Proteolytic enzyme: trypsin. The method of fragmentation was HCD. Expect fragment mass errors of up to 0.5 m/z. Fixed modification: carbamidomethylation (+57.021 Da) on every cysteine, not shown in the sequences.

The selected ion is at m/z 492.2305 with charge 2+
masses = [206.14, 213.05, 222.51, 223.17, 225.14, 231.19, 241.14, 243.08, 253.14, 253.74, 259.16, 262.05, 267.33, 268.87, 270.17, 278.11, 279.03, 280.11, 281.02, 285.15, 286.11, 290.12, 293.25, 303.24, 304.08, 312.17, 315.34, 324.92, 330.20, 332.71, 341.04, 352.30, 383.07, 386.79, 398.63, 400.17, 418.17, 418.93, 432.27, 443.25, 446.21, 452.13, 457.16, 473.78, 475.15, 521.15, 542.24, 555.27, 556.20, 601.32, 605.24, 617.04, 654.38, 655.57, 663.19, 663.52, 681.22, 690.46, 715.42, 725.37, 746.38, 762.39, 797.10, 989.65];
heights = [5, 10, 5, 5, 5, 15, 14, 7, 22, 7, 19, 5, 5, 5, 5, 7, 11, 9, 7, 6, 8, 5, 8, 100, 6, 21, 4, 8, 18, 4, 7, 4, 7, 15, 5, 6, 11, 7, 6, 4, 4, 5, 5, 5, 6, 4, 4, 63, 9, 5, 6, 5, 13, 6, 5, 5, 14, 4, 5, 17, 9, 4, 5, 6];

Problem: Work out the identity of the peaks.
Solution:
mz,ion
303.24,y2
418.17,y3
555.27,y4
278.11,y4^2
654.38,y5
725.37,y6
259.16,b2
330.20,b3
681.22,b6
285.15,y2-18
400.17,y3-18
241.14,b2-18
312.17,b3-18
231.19,a2
556.20,y4 iso1
655.57,y5 iso1

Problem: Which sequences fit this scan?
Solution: EEAVHDQR
Est. probability: 99%

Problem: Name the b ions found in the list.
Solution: b2, b3 and b6.